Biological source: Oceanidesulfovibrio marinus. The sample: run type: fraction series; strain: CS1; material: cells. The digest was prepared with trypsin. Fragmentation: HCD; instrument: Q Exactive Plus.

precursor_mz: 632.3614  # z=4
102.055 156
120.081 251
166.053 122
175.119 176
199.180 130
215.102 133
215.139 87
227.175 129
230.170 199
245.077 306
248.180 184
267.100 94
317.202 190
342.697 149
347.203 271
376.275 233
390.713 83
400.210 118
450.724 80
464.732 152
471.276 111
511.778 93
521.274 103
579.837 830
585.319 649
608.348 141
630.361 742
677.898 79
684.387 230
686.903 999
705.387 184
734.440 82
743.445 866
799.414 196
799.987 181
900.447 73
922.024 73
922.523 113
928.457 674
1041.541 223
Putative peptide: (tmt)-SPGNVDEIILTPIK(tmt)EDATR
Chance of being right: 99%
Mods: a TMT 6/10/11-plex tag on the N-terminus and a TMT 6/10/11-plex tag on K14; Molecular formula: C105[13C]8H190N26[15N]2O36; Explained intensity: 79%; Organism: Oceanidesulfovibrio marinus; Precursor neutral mass: 2525.416 Da; Residues the ladder does not order: P2-G3, P12-D16, A17-T18
Fragment annotation:
mz,ion
175.119,y(1)
347.203,y(3)
579.837,y(8)^2
630.361,y(9)^2
686.903,y(10)^2
743.445,y(11)^2
799.987,y(12)^2
922.024,y(14)^2
317.202,b(1)
471.276,b(3)
585.319,b(4)
684.387,b(5)
799.414,b(6)
928.457,b(7)
1041.541,b(8)
677.898,y(10)-H2O^2
734.440,y(11)-H2O^2
199.180,int. II-CO
215.102,int. VD
215.139,int. LT
227.175,int. II
245.077,int. DE
102.055,Imm-E
230.170,tag ion
922.523,y(14)^2 13C